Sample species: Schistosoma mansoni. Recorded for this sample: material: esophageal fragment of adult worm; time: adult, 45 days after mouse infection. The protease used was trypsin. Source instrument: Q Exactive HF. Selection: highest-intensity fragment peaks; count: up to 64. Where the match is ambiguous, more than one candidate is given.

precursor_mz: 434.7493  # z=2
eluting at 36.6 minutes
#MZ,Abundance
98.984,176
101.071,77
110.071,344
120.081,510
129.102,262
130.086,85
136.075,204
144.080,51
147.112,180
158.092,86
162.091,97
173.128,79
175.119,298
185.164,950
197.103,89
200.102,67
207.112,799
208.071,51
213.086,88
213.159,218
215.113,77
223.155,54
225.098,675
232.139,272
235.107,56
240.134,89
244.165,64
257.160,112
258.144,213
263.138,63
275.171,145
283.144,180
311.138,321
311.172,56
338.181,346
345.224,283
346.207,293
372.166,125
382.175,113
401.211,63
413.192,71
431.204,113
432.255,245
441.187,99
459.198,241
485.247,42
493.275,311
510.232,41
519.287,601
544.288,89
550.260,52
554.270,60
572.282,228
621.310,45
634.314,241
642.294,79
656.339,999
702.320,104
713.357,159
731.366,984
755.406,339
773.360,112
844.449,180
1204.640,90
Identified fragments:
656.34  y5
185.16  a2
120.08  imm. F
755.41  y6
493.28  y4
346.21  y3
129.10  y1-H2O
213.16  b2
258.14  y2-NH3
136.08  imm. Y
147.11  y1
275.17  y2
382.18  internal YFA
257.16  y2-H2O
130.09  y1-NH3
101.07  imm. Q
510.23  internal YFAQ
Leading candidate: IVYFAQK
Chance of being right: 99%
Mods: none
Molecular formula: C43H65N9O10
Theoretical neutral mass: 867.4854 Da
Intensity explained: 37%
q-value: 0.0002
Residues the ladder does not order: none
Probably mixed in: SFSHIPDSSIGR [z=3] - y1 175.12, y2 232.14, b2 235.11, y3 345.22, y4 432.26, b4 459.20, y5 519.29, b5 572.28, y6 634.31, y7 731.37, y8 844.45